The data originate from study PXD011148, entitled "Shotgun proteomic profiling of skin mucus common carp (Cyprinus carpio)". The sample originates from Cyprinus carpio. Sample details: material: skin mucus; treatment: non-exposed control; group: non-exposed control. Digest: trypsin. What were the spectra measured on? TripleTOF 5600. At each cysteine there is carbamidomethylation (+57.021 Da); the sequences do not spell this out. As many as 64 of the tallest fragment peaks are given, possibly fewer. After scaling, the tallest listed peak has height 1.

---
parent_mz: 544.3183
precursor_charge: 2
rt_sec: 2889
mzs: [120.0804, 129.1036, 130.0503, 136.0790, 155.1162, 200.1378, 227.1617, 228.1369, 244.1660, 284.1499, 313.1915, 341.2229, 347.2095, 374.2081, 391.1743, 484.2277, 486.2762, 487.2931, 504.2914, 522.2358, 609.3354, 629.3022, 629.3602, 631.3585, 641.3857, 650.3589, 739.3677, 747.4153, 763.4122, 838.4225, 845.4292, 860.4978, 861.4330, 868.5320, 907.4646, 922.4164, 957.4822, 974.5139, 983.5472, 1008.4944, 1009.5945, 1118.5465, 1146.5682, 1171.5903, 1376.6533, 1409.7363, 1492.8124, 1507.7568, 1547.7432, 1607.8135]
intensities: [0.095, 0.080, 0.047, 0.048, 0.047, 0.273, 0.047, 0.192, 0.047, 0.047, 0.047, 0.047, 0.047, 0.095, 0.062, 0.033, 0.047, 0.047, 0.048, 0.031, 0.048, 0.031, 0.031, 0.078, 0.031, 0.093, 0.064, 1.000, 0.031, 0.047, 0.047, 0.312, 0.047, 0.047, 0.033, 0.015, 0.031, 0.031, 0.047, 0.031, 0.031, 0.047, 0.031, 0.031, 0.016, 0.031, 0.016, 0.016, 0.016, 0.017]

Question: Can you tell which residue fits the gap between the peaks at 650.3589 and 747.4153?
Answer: The distance between the peaks is 97.0564, which fits the residue mass of proline (P), 97.0528.

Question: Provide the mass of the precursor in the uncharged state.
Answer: 1086.622 Da, obtained as 2 × (m/z − 1.00728).

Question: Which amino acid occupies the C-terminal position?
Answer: R = arginine.

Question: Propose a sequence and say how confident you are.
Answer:
#1 NILPYLQAR, probability 0.99

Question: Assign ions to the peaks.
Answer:
a2 200.14
b2 228.14
b3 341.22
y3 374.21
y4 487.29
y5 650.36
y6 747.42
y7 860.50

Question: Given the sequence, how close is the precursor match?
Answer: Referenced to the computed m/z of 544.3166, the error is +3.2 ppm.

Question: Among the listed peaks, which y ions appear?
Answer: y3, y4, y5, y6 and y7.